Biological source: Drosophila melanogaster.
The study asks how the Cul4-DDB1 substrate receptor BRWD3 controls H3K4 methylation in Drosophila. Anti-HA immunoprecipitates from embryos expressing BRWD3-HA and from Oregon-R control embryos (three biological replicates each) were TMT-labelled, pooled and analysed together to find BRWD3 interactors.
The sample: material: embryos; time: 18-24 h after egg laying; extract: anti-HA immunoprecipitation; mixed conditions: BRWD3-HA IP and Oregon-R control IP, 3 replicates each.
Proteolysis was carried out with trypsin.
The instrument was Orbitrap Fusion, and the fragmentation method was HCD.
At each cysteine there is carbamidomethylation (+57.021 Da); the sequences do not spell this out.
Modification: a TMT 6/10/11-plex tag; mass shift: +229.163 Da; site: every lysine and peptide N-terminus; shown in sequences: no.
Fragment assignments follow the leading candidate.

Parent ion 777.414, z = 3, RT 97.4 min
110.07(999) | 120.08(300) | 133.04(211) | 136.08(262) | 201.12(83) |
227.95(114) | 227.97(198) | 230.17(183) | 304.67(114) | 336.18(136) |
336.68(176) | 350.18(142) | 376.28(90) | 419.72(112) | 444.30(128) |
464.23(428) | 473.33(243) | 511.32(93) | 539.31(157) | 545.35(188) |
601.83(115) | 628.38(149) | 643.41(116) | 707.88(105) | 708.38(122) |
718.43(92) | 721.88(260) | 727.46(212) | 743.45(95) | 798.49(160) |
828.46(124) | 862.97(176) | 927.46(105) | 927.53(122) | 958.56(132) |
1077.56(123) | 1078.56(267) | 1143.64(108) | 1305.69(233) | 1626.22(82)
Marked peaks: {"y_5": 643.41, "y_8": 958.56, "y_10": 1143.64, "b_3": 539.31, "b_4²⁺": 350.18, "b_6": 927.46, "b_6²⁺": 464.23, "b_17²⁺": 1078.56, "a_3": 511.32, "imm H": 110.07, "imm F": 120.08, "imm C(cam)": 133.04, "intact tag": 230.17}
Match: TAHCIDLFGQSVEELLLR
Match probability: 90%
Runners-up: n/a
Mods: only the fixed ones
Formula: C100[13C]4H169N26[15N]O31S
Intensity explained: 45%
Cleavages seen: 7 of 17
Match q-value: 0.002
Neutral mass: 2329.220 Da
Stretches of unproven order: T1-H3, I5-D6, L7-F8, G9-Q10, S11-E13, E14-L17